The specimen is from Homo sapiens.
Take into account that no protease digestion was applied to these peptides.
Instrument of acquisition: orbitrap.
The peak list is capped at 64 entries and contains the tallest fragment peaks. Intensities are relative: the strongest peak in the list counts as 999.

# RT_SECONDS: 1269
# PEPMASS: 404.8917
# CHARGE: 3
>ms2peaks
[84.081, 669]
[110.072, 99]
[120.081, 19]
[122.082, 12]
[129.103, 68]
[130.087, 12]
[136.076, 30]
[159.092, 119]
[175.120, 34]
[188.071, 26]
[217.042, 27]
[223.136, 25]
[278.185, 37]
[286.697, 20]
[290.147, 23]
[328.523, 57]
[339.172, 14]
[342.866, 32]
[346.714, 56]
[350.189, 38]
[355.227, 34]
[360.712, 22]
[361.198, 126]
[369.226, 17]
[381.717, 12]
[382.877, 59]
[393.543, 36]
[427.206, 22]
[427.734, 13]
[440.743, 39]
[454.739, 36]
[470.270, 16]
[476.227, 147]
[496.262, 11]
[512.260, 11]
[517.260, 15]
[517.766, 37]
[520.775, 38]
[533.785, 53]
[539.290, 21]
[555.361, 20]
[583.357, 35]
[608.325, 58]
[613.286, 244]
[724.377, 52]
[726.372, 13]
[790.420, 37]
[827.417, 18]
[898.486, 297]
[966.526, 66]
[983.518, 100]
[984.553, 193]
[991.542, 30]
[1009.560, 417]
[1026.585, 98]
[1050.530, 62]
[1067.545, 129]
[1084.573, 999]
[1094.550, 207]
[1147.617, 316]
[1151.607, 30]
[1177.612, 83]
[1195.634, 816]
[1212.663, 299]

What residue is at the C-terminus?
W (tryptophan).

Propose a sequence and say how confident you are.
#1 KTRTLHDRW 99%

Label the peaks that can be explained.
84.08 (imm. K-NH3) | 110.07 (imm. H) | 159.09 (imm. W) | 360.71 (b6-NH3^2) | 361.20 (y2) | 369.23 (b6^2) | 470.27 (b4-NH3) | 476.23 (y3) | 533.79 (y8-H2O^2) | 583.36 (b5-NH3) | 613.29 (y4) | 726.37 (y5) | 827.42 (y6) | 983.52 (y7) | 991.54 (b8-NH3) | 1067.55 (y8-NH3) | 1084.57 (y8) | 1212.66 (precursor)

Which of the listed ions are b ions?
b6.